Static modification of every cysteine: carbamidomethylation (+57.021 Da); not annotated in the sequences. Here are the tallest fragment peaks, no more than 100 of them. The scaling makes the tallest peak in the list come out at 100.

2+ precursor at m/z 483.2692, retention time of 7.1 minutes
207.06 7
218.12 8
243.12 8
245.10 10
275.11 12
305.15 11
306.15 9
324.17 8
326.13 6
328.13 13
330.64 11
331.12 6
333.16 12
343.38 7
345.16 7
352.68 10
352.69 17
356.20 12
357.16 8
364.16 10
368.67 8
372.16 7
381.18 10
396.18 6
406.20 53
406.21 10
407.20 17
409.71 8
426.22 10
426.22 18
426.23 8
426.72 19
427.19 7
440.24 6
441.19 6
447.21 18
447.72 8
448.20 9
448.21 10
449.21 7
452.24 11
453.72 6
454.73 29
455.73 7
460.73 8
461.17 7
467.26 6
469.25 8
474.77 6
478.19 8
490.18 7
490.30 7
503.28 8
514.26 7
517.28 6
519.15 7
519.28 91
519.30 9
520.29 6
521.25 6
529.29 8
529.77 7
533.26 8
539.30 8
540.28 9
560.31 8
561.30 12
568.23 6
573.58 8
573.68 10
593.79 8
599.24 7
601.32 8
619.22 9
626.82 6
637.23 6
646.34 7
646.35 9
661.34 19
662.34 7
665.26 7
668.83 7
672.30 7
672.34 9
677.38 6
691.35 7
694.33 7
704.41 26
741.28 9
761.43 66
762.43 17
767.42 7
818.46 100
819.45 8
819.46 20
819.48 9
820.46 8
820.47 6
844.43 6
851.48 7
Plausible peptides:
* FGK(gg)ITSAK [secure]
Monoisotopic mass: 964.5342 Da
Precursor error: -10.7 ppm
Intensity explained: 35%
Bonds covered: 6 of 7
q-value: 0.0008
Source protein: Polyadenylate-binding protein (PABP1D, A0AA51UD16)
Location: 314-321
Peak labels: 218.12 is y2 | 305.15 is y3 | 381.18 is y6++ | 406.20 is y4 | 409.71 is y7++ | 447.21 is b3 | 519.28 is y5 | 560.31 is b4 | 661.34 is b5 | 662.34 is b5 isotope | 761.43 is y6 | 762.43 is y6 isotope | 818.46 is y7

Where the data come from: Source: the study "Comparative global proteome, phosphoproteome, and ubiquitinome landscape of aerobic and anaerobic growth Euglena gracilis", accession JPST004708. The biological source of the sample is Euglena gracilis. Sample conditions: strain: NIES-48; material: cells; treatment: aerobic; medium: nitrogen-free modified Cramer-Myers medium pH 3.5; extract: K-epsilon-GG ubiquitin remnant peptide enrichment; method: timsTOF HT, 60 min gradient, DDA. Proteolysis was carried out with trypsin. Fragment masses are of low resolution, good to about 0.5 m/z.